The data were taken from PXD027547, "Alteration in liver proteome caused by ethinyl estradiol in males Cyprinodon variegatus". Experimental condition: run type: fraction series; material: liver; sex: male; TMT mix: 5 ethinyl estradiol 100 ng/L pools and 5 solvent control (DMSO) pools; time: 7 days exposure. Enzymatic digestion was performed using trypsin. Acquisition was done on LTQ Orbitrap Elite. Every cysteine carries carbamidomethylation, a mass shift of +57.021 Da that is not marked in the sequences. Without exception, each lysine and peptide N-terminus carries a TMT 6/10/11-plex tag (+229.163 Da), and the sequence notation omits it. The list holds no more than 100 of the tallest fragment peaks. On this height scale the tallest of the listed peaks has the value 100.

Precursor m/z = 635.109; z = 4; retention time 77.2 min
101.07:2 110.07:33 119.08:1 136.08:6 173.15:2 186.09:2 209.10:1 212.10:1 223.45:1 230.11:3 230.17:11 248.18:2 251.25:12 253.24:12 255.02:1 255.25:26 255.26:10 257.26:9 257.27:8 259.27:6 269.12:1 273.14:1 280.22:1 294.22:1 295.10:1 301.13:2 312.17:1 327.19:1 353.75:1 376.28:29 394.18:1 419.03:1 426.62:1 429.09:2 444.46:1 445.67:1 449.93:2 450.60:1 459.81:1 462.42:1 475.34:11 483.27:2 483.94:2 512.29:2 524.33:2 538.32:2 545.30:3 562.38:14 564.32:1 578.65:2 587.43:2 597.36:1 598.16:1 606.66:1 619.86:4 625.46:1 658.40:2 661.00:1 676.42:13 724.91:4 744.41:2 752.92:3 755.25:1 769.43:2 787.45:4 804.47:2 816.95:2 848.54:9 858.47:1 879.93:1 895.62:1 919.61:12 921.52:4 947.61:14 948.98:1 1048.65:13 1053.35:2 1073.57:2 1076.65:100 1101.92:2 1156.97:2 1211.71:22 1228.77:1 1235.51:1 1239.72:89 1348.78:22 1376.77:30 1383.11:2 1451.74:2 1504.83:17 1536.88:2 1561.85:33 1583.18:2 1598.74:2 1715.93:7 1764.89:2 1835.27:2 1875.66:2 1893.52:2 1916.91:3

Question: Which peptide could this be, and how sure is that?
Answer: KFNVEYHAGGATQNSVK
Match probability: 99%

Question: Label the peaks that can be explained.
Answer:
  1076.65 b5
  1239.72 b6
  110.07 immonium H
  1561.85 b10
  1376.77 b7
  376.28 y1
  1348.78 a7
  1211.71 a6
  1504.83 b9
  562.38 y3
  947.61 b4
  1048.65 a5
  676.42 y4
  919.61 a4
  230.17 tag ion
  475.34 y2
  848.54 b3
  1715.93 b12-H2O
  136.08 immonium Y
  787.45 y5-NH3
  752.92 b9²⁺
  230.11 internal TQ
  483.27 b8³⁺
  816.95 b11²⁺
  186.09 internal AGG
  578.65 b12³⁺
  804.47 y5
  587.43 b1
  101.07 immonium Q
  301.13 internal YH
  1073.57 y9-NH3
  744.41 b9-NH3²⁺
  209.10 internal HA
  858.47 b12-H2O²⁺
  294.22 b1²⁺
  212.10 internal TQ-H2O
  273.14 internal YH-CO

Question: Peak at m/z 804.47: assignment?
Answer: The peak at m/z 804.47 comes from y5, that is, the last 5 residues (QNSVK), charge 1+.